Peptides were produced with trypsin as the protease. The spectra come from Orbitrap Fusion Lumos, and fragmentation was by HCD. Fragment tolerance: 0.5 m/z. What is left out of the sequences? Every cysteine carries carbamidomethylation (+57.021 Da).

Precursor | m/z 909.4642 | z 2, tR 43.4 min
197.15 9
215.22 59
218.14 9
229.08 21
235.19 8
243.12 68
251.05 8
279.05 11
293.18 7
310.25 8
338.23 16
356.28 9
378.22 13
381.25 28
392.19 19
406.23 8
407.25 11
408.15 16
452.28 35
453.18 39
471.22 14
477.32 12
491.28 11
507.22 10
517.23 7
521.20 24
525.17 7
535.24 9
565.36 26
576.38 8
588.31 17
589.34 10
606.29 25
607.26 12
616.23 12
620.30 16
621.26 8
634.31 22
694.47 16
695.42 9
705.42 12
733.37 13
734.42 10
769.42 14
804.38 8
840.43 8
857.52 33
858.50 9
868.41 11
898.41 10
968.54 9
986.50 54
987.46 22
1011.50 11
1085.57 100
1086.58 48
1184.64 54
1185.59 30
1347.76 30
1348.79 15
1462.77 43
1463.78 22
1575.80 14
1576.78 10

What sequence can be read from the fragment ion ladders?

Precursor: m/z 909.4642; charge: 2+; neutral mass: 1816.914 Da.

y fragments, read from the C-terminus, starting with one water and one proton (19.018):
y2 218.14: +199.12 = a gap that could be A + K/Q
y3 381.25: +163.11 = Y
y4 452.28: +71.03 = A
y5 565.36: +113.08 = L/I
y6 694.47: +129.11 = E
y7 857.52: +163.05 = Y
y8 986.50: +128.98 = E
y9 1085.57: +99.07 = V
y10 1184.64: +99.07 = V
y11 1347.76: +163.12 = Y
y12 1462.77: +115.01 = D
y13 1575.80: +113.03 = L/I
MH+ minus the last y ion: 242.12 = a gap that could be E + L/I, or K/Q + N

b ions, from the N-terminus, starting at a proton (1.007):
b2 243.12: +242.11 = a gap that could be E + L/I, or K/Q + N
b3 356.28: +113.16 = L/I
b4 471.22: +114.94 = D
b5 634.31: +163.09 = Y
b6 733.37: +99.06 = V

These singly charged ions give only part of the sequence: [242.11 Da]LDYVVEYELAY[199.12 Da]. L = Leu or Ile.

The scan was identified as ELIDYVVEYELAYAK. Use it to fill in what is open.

- EL: calculated 242.127, observed 242.11
- AK: calculated 199.132, observed 199.12
Calculated mass 1816.913 Da; observed 1816.914 Da.

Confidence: very strong
Peak labels: y2 (218.14) | y3 (381.25) | y4 (452.28) | y5 (565.36) | y6 (694.47) | y7 (857.52) | y8 (986.50) | y9 (1085.57) | y10 (1184.64) | y11 (1347.76) | y12 (1462.77) | y13 (1575.80) | b2 (243.12) | b3 (356.28) | b4 (471.22) | b5 (634.31) | b6 (733.37) | y7-NH3 (840.43) | y8-H2O (968.54) | b3-H2O (338.23) | b4-H2O (453.18) | b5-H2O (616.23) | a2 (215.22) | a5 (606.29) | a6 (705.42) | a7 (804.38) | y6 13C (695.42) | y7 13C (858.50) | y8 13C (987.46) | y9 13C (1086.58) | y10 13C (1185.59) | y11 13C (1348.79) | y12 13C (1463.78) | y13 13C (1576.78)